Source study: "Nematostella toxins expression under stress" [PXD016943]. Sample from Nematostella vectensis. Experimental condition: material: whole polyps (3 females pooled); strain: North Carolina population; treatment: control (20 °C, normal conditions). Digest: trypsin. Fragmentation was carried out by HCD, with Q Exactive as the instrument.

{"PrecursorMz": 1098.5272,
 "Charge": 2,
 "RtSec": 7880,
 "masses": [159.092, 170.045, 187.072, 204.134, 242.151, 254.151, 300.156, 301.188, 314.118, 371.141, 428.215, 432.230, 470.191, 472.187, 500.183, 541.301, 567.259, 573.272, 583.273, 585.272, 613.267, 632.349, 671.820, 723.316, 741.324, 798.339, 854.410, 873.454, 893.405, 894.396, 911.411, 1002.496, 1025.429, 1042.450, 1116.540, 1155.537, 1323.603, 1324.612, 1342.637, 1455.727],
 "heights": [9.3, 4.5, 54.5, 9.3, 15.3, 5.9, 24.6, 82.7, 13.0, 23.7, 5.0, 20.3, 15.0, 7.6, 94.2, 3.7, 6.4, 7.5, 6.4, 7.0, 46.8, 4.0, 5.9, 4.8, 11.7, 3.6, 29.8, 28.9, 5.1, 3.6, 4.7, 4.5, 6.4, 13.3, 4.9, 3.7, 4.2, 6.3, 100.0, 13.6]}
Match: C[Pyro-carbamidomethyl]GLGELQLPENEPGSSIMPGK (fair)
Neutral mass: 2195.040 Da
Fragment assignments: 187.072 [internal GE]; 204.134 [y2]; 242.151 [internal LQ]; 300.156 [internal LGE]; 301.188 [y3]; 314.118 [b3]; 371.141 [b4]; 428.215 [internal GELQ]; 432.230 [y4]; 470.191 [internal PENE]; 472.187 [a5]; 500.183 [b5]; 573.272 [internal PGSSIM]; 585.272 [a6]; 613.267 [b6]; 632.349 [y6]; 671.820 [y13++]; 723.316 [b7-H2O]; 741.324 [b7]; 854.410 [b8]; 873.454 [y9]; 1002.496 [y10]; 1116.540 [y11]; 1323.603 [b12]; 1324.612 [b12 isotope]; 1342.637 [y13]; 1455.727 [y14]